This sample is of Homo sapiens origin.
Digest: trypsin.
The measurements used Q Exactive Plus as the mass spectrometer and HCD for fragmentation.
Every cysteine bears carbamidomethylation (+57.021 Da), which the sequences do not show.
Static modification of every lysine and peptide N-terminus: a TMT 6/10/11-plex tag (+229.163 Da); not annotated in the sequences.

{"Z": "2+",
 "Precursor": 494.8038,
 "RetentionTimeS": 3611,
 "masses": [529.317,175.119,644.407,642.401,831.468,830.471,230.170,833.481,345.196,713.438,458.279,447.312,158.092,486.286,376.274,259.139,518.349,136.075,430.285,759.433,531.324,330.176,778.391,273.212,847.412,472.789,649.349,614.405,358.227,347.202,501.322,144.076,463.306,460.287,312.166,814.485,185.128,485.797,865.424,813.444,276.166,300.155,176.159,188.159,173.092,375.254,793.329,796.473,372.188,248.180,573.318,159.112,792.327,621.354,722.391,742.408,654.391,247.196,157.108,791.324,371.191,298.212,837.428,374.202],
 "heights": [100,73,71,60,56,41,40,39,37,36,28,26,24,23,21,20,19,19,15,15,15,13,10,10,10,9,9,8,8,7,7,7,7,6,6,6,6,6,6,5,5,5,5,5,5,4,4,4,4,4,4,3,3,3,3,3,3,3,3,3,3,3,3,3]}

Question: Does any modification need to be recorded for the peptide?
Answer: Modifications to report: none.

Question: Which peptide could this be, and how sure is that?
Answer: DIAIATR
Match confidence: firm

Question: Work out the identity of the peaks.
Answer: 529.317 = b3 | 175.119 = y1 | 644.407 = y6 | 642.401 = b4 | 230.170 = cleaved tag | 345.196 = b1 | 713.438 = b5 | 458.279 = b2 | 158.092 = y1-NH3 | 486.286 = prec-NH3++ | 259.139 = y2-NH3 | 430.285 = a2 | 531.324 = y5 | 330.176 = y3-NH3 | 614.405 = a4 | 347.202 = y3 | 501.322 = a3 | 460.287 = y4 | 814.485 = b6 | 185.128 = internal IA | 485.797 = prec-H2O++ | 276.166 = y2 | 173.092 = internal AT | 796.473 = b6-H2O | 157.108 = y1-H2O | 298.212 = internal IAI

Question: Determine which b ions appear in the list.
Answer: b1, b2, b3, b4, b5 and b6.

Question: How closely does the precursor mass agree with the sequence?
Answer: Error +1.5 ppm vs. calculated m/z 494.8031.

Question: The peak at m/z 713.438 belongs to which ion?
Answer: Identity of m/z 713.438: b5 - the first 5 residues (DIAIA), charge 1+.

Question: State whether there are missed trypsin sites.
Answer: None were missed.